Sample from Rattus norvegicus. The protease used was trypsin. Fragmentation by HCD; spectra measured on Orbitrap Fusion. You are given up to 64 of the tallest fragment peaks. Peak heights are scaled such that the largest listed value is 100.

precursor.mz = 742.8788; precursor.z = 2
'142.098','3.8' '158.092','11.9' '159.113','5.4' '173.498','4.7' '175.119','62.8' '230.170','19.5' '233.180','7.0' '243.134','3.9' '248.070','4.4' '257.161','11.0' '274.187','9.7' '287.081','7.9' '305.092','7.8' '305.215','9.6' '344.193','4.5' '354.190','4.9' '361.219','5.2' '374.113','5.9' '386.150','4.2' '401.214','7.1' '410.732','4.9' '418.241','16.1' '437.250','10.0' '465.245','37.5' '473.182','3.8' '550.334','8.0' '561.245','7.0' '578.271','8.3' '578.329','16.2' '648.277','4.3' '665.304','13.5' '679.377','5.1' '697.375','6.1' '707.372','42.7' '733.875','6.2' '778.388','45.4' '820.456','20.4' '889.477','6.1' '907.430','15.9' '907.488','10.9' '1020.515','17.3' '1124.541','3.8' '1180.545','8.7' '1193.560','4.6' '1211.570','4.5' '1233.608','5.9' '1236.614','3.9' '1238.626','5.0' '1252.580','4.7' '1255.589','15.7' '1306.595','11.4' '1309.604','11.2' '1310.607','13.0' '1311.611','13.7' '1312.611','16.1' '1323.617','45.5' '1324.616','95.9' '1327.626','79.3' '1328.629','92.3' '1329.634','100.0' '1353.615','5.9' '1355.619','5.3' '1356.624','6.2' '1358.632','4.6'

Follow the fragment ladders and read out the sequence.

The precursor m/z of 742.8788 at charge 2+ translates to a neutral mass of 1483.743 Da.

y series read C-terminus first; origin at water plus a proton (19.018):
y1 175.119: +156.101 = R
y2 274.187: +99.068 = V
y3 361.219: +87.032 = S
y4 418.241: +57.022 = G
y5 578.271: +160.030 = C(+57.02)
y6 665.304: +87.033 = S
y7 778.388: +113.084 = L/I
y8 907.430: +129.042 = E
y9 1020.515: +113.085 = L/I
The last y ion falls 464.24 short of MH+, which corresponds to C(+57.02) with the terminal +304.21

Start at 1.007 (a proton) and follow the b series from the N-terminus:
b1 465.245: +464.238 = C(+57.02) with the terminal +304.21
b2 578.329: +113.084 = L/I
b3 707.372: +129.043 = E
b4 820.456: +113.084 = L/I
b5 907.488: +87.032 = S
b7 1124.541: +217.053 = a gap consistent with C(+57.02) + G
b8 1211.570: +87.029 = S
End of the b ladder to MH+ - H2O: 255.17 = a gap consistent with R + V

Matched peptide: [TMTpro]-C[Carbamidomethyl]IELSC[Carbamidomethyl]GSVR. Calculated mass: 1483.745 Da. These steps cannot tell L from I.

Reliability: confident, 99%
Matched peaks:
  158.092 y1-NH3
  175.119 y1
  257.161 y2-NH3
  274.187 y2
  287.081 SC[Carbamidomethyl]G-H2O internal
  305.092 SC[Carbamidomethyl]G internal
  305.215 cleaved tag
  344.193 y3-NH3
  361.219 y3
  401.214 y4-NH3
  418.241 y4
  437.250 a1
  465.245 b1
  550.334 a2
  561.245 y5-NH3
  578.271 y5
  578.329 b2
  648.277 y6-NH3
  665.304 y6
  679.377 a3
  707.372 b3
  733.875 precursor-H2O++
  778.388 y7
  820.456 b4
  889.477 b5-H2O
  907.430 y8
  907.488 b5
  1020.515 y9
  1124.541 b7
  1193.560 b8-H2O
  1211.570 b8